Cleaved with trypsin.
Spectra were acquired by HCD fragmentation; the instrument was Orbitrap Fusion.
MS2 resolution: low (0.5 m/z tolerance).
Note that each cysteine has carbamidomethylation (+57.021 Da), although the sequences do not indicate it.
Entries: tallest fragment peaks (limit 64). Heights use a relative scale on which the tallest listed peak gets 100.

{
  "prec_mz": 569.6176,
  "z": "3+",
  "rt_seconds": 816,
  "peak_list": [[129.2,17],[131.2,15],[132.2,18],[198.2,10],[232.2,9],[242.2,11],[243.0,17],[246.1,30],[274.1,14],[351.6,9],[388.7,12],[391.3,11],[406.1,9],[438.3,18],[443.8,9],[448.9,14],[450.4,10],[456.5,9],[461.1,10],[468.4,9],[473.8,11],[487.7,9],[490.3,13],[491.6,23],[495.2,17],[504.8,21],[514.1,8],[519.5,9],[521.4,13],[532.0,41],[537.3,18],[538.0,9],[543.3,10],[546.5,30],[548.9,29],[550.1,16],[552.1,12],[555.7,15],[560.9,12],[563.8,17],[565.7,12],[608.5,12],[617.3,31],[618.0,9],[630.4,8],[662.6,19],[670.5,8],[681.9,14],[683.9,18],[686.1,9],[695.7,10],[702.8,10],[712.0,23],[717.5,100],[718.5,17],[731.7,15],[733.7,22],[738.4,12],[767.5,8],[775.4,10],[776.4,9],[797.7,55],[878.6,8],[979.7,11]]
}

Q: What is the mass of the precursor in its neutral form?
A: 1705.831 Da, from (m/z − 1.00728) × 3.

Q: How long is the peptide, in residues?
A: Its length is 16 residues.

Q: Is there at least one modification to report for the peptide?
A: No.

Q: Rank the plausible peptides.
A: ICAEHGARPATPAEAR
Estimated confidence: firm, 99%

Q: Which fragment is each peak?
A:
246.1 y2
274.1 b2
532.0 y15+++ or b10++
543.3 y5
548.9 y11++
563.8 parent-H2O+++
617.3 y12++
681.9 y13++
717.5 y14++
731.7 b14++
797.7 y15++
878.6 b8-NH3

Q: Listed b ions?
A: b2 and b14.

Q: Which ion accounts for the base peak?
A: At m/z 717.5: y14++, corresponding to the last 14 residues (AEHGARPATPAEAR), charge 2+.